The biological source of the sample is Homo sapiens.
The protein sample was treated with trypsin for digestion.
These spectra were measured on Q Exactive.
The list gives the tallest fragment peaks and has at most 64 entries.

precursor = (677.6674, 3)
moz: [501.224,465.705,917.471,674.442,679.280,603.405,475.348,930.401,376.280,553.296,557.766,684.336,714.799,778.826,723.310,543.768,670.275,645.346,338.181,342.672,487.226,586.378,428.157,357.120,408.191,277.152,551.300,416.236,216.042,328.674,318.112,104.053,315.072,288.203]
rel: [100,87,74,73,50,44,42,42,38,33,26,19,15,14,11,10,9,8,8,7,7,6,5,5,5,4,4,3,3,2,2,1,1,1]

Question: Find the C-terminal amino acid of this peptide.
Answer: Lysine, written K.

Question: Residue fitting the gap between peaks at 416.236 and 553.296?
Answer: The match is histidine (H): gap 137.060, residue mass 137.059.

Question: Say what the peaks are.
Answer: 376.280 = y1; 475.348 = y2; 603.405 = y3; 674.442 = y4; 917.471 = y5; 551.300 = y7++; 416.236 = b2; 553.296 = b3; 277.152 = b3++; 684.336 = b4; 342.672 = b4++; 408.191 = b5++; 930.401 = b6; 465.705 = b6++; 501.224 = b7++; 557.766 = b8++; 679.280 = b9++; 714.799 = b10++; 778.826 = b11++; 586.378 = y3-NH3; 670.275 = b9-H2O++; 315.072 = int Y[Phospho]A; 318.112 = int MDA; 357.120 = int LY[Phospho]; 428.157 = int ALY[Phospho]; 104.053 = imm(M); 216.042 = imm(Y(ph))

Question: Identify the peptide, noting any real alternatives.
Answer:
* [TMT6plex]-EGHMMDALY[Phospho]AQVK[TMT6plex] [99%]

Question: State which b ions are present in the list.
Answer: b2, b3, b4, b5, b6, b7, b8, b9, b10 and b11.

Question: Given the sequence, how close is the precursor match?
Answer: Since the calculated m/z is 677.6663, the error works out to +1.6 ppm.